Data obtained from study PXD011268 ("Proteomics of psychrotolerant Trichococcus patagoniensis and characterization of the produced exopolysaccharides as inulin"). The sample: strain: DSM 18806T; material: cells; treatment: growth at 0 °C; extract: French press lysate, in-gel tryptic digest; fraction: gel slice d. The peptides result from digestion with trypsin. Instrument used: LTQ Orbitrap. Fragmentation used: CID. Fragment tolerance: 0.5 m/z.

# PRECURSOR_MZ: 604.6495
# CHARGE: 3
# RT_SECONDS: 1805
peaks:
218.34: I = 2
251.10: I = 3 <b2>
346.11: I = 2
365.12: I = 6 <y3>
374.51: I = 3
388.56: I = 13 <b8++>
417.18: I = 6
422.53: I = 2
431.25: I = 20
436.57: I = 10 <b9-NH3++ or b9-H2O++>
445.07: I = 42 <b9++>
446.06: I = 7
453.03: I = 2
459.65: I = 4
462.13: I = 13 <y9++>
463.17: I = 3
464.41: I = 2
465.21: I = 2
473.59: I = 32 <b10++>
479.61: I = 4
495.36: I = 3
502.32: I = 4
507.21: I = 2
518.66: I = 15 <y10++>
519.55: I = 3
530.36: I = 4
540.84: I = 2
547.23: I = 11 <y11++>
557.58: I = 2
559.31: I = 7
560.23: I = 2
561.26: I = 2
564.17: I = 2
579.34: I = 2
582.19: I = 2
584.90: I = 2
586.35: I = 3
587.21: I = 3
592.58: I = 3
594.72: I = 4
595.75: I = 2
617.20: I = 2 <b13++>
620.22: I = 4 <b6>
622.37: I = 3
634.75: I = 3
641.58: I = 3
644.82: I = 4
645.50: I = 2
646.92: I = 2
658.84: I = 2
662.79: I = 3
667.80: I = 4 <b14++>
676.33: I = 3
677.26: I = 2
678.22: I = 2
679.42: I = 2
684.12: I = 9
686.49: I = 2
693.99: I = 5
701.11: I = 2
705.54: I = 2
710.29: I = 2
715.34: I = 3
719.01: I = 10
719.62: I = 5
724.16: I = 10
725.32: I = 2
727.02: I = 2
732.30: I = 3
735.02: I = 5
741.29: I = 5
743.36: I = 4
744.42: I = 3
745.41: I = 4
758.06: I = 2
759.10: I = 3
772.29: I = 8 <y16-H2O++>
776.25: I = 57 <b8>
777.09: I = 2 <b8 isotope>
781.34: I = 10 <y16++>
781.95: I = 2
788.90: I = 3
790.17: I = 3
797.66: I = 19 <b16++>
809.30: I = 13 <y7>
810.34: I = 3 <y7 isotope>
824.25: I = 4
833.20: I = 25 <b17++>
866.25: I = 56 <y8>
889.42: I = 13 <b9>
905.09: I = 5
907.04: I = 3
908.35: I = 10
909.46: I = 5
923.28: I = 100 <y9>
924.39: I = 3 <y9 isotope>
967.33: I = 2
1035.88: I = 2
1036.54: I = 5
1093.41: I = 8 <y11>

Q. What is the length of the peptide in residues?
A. 18 amino acid residues.

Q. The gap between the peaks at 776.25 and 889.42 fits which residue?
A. The residue mass of leucine or isoleucine (L/I) is 113.08, which matches the gap of 113.17.

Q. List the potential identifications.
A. IHPGTNVGIGGDDTLFAK
Probability: 0.99